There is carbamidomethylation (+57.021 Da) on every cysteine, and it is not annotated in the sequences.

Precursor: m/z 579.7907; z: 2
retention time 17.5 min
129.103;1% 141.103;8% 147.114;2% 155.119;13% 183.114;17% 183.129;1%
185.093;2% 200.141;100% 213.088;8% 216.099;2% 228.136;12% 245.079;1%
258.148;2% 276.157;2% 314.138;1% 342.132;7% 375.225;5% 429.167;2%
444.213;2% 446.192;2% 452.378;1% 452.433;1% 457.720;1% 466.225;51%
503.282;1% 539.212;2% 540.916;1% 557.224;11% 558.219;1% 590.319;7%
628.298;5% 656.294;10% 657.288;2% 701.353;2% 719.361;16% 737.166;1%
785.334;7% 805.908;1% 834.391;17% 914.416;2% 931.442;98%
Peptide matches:
1. NIPDESQVEK [99%]
Calculated mass: 1157.5564 Da; Error: +9.0 ppm; Share of listed intensity explained: 86%; Cleavages seen: 8 of 9; Source protein: Pleckstrin homology domain-containing family S member 1 (PLEKHS1, Q5SXH7); Position in protein: 311-320; Protein's organism: Homo sapiens; Residues the ladder does not order: N1-I2
What each peak is:
- 147.114: y1
- 276.157: y2
- 375.225: y3
- 503.282: y4
- 590.319: y5
- 719.361: y6
- 834.391: y7
- 931.442: y8
- 466.225: y8++
- 228.136: b2
- 656.294: b6
- 129.103: y1-H2O
- 258.148: y2-H2O
- 701.353: y6-H2O
- 914.416: y8-NH3
- 200.141: a2
- 628.298: a6
- 185.093: internal PD-CO
- 213.088: internal PD
- 216.099: internal SQ
- 245.079: internal DE
- 342.132: internal PDE
- 429.167: internal PDES
- 444.213: internal ESQV
- 557.224: internal PDESQ

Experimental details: The biological material was derived from Homo sapiens. Fragmentation: HCD.